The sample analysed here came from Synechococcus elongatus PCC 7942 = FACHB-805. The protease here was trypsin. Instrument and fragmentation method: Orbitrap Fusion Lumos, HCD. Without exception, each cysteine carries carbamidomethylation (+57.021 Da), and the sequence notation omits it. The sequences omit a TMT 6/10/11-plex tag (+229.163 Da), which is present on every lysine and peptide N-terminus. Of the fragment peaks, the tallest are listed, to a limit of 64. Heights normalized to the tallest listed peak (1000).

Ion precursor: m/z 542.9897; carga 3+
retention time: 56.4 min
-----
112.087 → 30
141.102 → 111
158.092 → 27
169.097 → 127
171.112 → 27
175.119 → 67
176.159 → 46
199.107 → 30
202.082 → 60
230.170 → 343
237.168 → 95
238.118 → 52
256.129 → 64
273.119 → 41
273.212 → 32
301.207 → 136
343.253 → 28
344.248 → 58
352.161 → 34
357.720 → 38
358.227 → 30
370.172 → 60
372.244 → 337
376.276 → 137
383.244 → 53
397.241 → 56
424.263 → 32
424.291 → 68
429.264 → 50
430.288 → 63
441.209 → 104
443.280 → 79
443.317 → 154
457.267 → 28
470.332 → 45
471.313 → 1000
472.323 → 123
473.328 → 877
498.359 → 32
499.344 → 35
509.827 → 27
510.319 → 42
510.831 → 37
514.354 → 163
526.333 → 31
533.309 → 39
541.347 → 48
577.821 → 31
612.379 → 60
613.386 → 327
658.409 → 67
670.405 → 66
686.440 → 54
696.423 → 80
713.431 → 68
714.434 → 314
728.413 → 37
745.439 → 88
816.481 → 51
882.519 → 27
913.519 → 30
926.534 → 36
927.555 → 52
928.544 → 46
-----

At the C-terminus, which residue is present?
It is lysine (K).

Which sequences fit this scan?
AAVAATPASNAPK
How sure: very high

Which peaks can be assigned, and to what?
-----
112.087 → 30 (?)
141.102 → 111 (internal PA-CO)
158.092 → 27 (?)
169.097 → 127 (internal PA)
171.112 → 27 (internal AV)
175.119 → 67 (?)
176.159 → 46 (?)
199.107 → 30 (internal TP)
202.082 → 60 (internal SN)
230.170 → 343 (whole tag)
237.168 → 95 (y2++)
238.118 → 52 (internal PAS-H2O)
256.129 → 64 (internal PAS)
273.119 → 41 (internal ASN)
273.212 → 32 (a1)
301.207 → 136 (b1)
343.253 → 28 (?)
344.248 → 58 (a2)
352.161 → 34 (?)
357.720 → 38 (?)
358.227 → 30 (?)
370.172 → 60 (internal PASN)
372.244 → 337 (b2)
376.276 → 137 (y1)
383.244 → 53 (?)
397.241 → 56 (?)
424.263 → 32 (?)
424.291 → 68 (?)
429.264 → 50 (?)
430.288 → 63 (?)
441.209 → 104 (internal PASNA)
443.280 → 79 (?)
443.317 → 154 (a3)
457.267 → 28 (y7++)
470.332 → 45 (?)
471.313 → 1000 (b3)
472.323 → 123 (b3 M+1)
473.328 → 877 (y2)
498.359 → 32 (?)
499.344 → 35 (?)
509.827 → 27 (?)
510.319 → 42 (?)
510.831 → 37 (?)
514.354 → 163 (?)
526.333 → 31 (?)
533.309 → 39 (?)
541.347 → 48 (?)
577.821 → 31 (?)
612.379 → 60 (?)
613.386 → 327 (b5)
658.409 → 67 (y4)
670.405 → 66 (?)
686.440 → 54 (a6)
696.423 → 80 (b6-H2O)
713.431 → 68 (?)
714.434 → 314 (b6)
728.413 → 37 (y5-NH3)
745.439 → 88 (y5)
816.481 → 51 (y6)
882.519 → 27 (b8)
913.519 → 30 (?)
926.534 → 36 (?)
927.555 → 52 (?)
928.544 → 46 (?)
-----